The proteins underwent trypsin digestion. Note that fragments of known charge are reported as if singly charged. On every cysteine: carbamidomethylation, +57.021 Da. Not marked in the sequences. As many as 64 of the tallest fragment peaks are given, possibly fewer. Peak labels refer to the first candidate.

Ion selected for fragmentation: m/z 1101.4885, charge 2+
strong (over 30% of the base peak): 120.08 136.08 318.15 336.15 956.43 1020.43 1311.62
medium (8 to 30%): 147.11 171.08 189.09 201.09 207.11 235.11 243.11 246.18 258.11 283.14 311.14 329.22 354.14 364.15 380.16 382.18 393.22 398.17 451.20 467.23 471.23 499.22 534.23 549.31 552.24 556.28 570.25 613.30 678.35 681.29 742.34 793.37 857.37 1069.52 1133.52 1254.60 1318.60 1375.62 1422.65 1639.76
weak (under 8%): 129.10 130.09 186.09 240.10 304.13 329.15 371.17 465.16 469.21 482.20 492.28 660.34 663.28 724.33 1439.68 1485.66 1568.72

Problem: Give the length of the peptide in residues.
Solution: Length: 19 residues.

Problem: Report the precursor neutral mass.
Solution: Result 2200.962 Da; calc: (m/z − 1.00728) × 2.

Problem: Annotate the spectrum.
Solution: 147.11 (y1 +K), 246.18 (y2 +V), 393.22 (y3 +M(ox)), 556.28 (y4 +Y), 613.30 (y5 +G), 742.34 (y6 +E), 857.37 (y7 +D), 1020.43 (y8 +Y), 1133.52 (y9 +I), 1318.60 (y11 +GQ), 1375.62 (y12 +G), 189.09 (b2 +TS), 336.15 (b3 +F), 499.22 (b4 +Y), 570.25 (b5 +A), 129.10 (y1-H2O), 130.09 (y1-NH3), 329.22 (y3-CH4SO), 492.28 (y4-CH4SO), 549.31 (y5-CH4SO), 678.35 (y6-CH4SO), 724.33 (y6-H2O), 793.37 (y7-CH4SO), 956.43 (y8-CH4SO), 1069.52 (y9-CH4SO), 1254.60 (y11-CH4SO), 1311.62 (y12-CH4SO), 1439.68 (y13-CH4SO), 1485.66 (y13-H2O), 1568.72 (y14-CH4SO), 1639.76 (y15-CH4SO), 171.08 (b2-H2O), 318.15 (b3-H2O), 552.24 (b5-H2O), 681.29 (b6-H2O), 471.23 (a4), 186.09 (internal QG), 201.09 (internal AE), 207.11 (internal SF-CO), 235.11 (internal SF), 240.10 (internal EQ-H2O), 243.11 (internal QGG), 258.11 (internal EQ), 283.14 (internal FY-CO), 311.14 (internal FY), 329.15 (internal AEQ), 364.15 (internal YAE), 371.17 (internal QGGQ), 380.16 (internal SFY-H2O), 382.18 (internal FYA), 398.17 (internal SFY), 465.16 (internal YDEG), 469.21 (internal SFYA), 120.08 (Imm-F), 136.08 (Imm-Y)

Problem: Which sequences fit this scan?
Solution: TSFYAEQGGQIYDEGYM(ox)VK
Probability correct: 0.99